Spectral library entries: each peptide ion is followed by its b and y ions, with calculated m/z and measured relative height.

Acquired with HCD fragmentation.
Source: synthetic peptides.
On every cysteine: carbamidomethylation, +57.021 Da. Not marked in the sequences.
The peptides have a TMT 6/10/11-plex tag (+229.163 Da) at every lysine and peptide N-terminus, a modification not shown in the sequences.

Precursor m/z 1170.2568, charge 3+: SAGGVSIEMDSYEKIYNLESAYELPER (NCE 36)
175.119 | 0.67 <y1>
317.202 | 0.44 <b1>
388.239 | 0.22 <b2>
401.214 | 0.56 <y3>
445.261 | 0.11 <b3>
502.282 | 0.44 <b4>
514.298 | 0.89 <y4>
601.351 | 0.56 <b5>
688.383 | 0.44 <b6>
801.467 | 0.33 <b7>
806.404 | 0.22 <y6>
877.441 | 0.22 <y7>
930.509 | 0.56 <b8>
956.990 | 1.00 <b14++>
964.473 | 0.44 <y8>
977.528 | 0.44 <y14++>
1013.532 | 0.56 <b15++>
1042.049 | 0.11 <y15++>
1061.550 | 0.22 <b9>
1093.516 | 0.33 <y9>
1095.064 | 0.33 <b16++>
1152.085 | 0.22 <b17++>
1167.097 | 0.78 <y17++>
1176.577 | 0.89 <b10>
1206.600 | 0.22 <y10>
1208.627 | 0.11 <b18++>
1263.609 | 0.11 <b11>
1273.148 | 0.22 <b19++>
1290.130 | 0.11 <y19++>
1316.664 | 0.11 <b20++>
1320.643 | 0.44 <y11>
1483.706 | 0.56 <y12>
1498.236 | 0.22 <b23++>
1555.715 | 0.22 <b13>
1667.826 | 0.11 <b26++>

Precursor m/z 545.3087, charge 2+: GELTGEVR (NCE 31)
175.119 | 0.26 <y1>
274.187 | 1.00 <y2>
287.192 | 0.03 <b1>
416.234 | 0.10 <b2>
460.251 | 0.02 <y4>
529.318 | 0.08 <b3>
561.299 | 0.03 <y5>
630.366 | 0.09 <b4>
674.383 | 0.07 <y6>
687.387 | 0.10 <b5>
803.426 | 0.02 <y7>
816.430 | 0.81 <b6>
915.498 | 0.12 <b7>

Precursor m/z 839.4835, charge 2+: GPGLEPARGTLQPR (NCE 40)
175.119 | 0.75 <y1>
272.172 | 0.42 <y2>
287.192 | 0.57 <b1>
384.244 | 0.06 <b2>
400.230 | 0.07 <y3>
441.266 | 0.27 <b3>
498.291 | 0.33 <y9++>
504.295 | 0.06 <b8++>
513.314 | 0.08 <y4>
554.350 | 0.42 <b4>
583.330 | 0.05 <b10++>
614.362 | 0.07 <y5>
619.354 | 0.02 <y11++>
639.872 | 0.08 <b11++>
671.383 | 0.29 <y6>
683.393 | 1.00 <b5>
696.391 | 0.17 <y13++>
703.901 | 0.30 <b12++>
752.428 | 0.15 <b13++>
780.445 | 0.05 <b6>
827.485 | 0.04 <y7>
851.482 | 0.14 <b7>
995.574 | 0.26 <y9>
1007.584 | 0.04 <b8>
1064.605 | 0.07 <b9>
1124.617 | 0.04 <y10>
1278.737 | 0.08 <b11>
1391.775 | 0.04 <y13>
1406.795 | 0.12 <b12>

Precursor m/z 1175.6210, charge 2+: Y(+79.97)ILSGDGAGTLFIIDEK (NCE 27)
376.276 | 0.44 <y1>
473.200 | 0.23 <b1>
505.318 | 0.82 <y2>
586.284 | 0.21 <b2>
620.345 | 0.32 <y3>
699.368 | 0.17 <b3>
733.429 | 0.24 <y4>
786.400 | 0.17 <b4>
846.513 | 0.21 <y5>
958.448 | 1.00 <b6>
993.582 | 0.22 <y6>
1086.507 | 0.15 <b8>
1264.735 | 0.16 <y9>
1392.794 | 0.67 <y11>
1504.729 | 0.20 <b12>
1507.821 | 0.10 <y12>
1564.842 | 0.13 <y13>
1617.813 | 0.12 <b13>
1730.897 | 0.11 <b14>